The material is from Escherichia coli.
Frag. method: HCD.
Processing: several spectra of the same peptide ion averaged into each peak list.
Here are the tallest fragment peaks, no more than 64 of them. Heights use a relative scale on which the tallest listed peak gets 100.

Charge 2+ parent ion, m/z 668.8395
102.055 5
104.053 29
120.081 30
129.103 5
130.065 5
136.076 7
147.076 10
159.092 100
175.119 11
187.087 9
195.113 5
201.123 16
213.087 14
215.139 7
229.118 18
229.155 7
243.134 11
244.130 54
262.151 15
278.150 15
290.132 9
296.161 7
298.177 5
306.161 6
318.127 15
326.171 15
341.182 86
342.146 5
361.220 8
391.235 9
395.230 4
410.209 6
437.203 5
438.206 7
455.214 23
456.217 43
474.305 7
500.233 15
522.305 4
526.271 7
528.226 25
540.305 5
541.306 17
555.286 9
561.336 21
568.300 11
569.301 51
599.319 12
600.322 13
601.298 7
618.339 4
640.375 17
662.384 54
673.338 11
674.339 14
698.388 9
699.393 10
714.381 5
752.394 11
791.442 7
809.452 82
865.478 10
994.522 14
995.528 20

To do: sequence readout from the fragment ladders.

Precursor record: m/z 668.8395 | charge 2+ | neutral mass 1335.664 Da.

The y-ion series, read from the C-terminus, with a start of 19.018 (water plus a proton):
y1 175.119: +156.101 = R
y2 262.151: +87.032 = S
y3 361.220: +99.069 = V
y4 474.305: +113.085 = L/I
y5 561.336: +87.031 = S
y6 662.384: +101.048 = T
y7 809.452: +147.068 = F
y8 995.528: +186.076 = W
The last y ion falls 341.14 short of MH+, which corresponds to an unassigned stretch

Start at 1.007 (a proton) and follow the b series from the N-terminus:
b ion 342.146: +341.139 = an unassigned stretch
b ion 528.226: +186.080 = W

From these steps alone: [341.139 Da]WFTSLVSR. L stands for leucine or isoleucine, which have the same mass.

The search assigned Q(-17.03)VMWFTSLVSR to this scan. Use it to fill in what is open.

341.139: Q(-17.03)VM, 341.141 by calculation
The whole peptide comes to 1335.665 Da, against 1335.664 measured.

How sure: confident
Matched peaks:
175.119,y1 +R
262.151,y2 +S
361.220,y3 +V
474.305,y4 +L
561.336,y5 +S
662.384,y6 +T
809.452,y7 +F
995.528,y8 +W
342.146,b3 +Q(-17.03)VM
528.226,b4 +W
791.442,y7-H2O
500.233,a4
104.053,immonium M
120.081,immonium F
159.092,immonium W